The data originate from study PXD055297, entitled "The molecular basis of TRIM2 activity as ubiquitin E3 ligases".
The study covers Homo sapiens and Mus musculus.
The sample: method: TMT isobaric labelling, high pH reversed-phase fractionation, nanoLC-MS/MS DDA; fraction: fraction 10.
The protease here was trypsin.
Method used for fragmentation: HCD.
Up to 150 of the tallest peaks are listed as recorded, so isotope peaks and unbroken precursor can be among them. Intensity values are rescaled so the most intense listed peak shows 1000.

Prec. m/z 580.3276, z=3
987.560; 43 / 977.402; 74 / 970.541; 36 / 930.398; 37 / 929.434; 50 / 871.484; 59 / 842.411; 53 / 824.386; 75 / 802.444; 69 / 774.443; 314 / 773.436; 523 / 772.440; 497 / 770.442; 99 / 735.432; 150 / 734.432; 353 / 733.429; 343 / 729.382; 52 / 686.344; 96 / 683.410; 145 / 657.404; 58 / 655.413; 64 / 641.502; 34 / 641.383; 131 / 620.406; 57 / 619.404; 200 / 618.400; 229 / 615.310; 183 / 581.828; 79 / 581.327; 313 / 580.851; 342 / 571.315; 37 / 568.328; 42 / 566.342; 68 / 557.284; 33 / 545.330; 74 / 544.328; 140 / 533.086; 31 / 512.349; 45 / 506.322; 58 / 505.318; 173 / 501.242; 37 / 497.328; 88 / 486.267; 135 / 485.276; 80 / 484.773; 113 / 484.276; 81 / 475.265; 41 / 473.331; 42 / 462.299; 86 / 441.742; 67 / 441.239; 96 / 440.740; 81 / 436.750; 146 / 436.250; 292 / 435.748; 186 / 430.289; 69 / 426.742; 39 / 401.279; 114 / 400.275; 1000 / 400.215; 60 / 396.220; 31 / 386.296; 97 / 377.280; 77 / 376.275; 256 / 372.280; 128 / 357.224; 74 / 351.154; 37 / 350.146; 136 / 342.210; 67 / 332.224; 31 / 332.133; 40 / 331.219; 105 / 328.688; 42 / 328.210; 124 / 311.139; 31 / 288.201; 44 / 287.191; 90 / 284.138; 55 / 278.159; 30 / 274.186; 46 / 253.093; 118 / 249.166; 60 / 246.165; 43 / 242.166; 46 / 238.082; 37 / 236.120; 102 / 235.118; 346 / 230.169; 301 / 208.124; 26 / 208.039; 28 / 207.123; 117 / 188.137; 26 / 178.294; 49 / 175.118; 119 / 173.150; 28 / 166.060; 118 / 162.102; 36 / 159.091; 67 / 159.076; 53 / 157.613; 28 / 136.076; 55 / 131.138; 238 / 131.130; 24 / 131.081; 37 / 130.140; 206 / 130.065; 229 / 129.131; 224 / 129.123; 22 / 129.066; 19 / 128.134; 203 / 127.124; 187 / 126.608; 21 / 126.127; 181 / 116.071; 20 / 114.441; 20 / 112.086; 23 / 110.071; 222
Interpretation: [TMT6plex]-TVNLDPHDLEK[TMT6plex] (prob. 0.99)
PTMs: a TMT 6/10/11-plex tag on the N-terminus and a TMT 6/10/11-plex tag on K11
Elemental formula: C71[13C]8H129N17[15N]2O24
Share of listed intensity explained: 32%
From protein: Armadillo repeat containing, X-linked 4 (Armcx4, E9PWM3)
Protein's organism: Mus musculus
Order not shown by the fragments: L4-D5
Peak identities: 110.07: immonium H | 126.13: tag reporter | 127.12: tag reporter | 128.13: tag reporter | 129.13: tag reporter | 130.14: tag reporter | 131.14: tag reporter | 230.17: cleaved tag | 331.22: b1 | 332.22: b1 isotope | 350.15: internal-DPH | 376.28: y1 | 377.28: y1 isotope | 426.74: y5-H2O^2+ | 430.29: b2 | 435.75: y5^2+ | 475.27: y6-H2O^2+ | 484.28: y6^2+ | 505.32: y2 | 506.32: y2 isotope | 544.33: b3 | 545.33: b3 isotope | 618.40: y3 | 733.43: y4 | 772.44: b5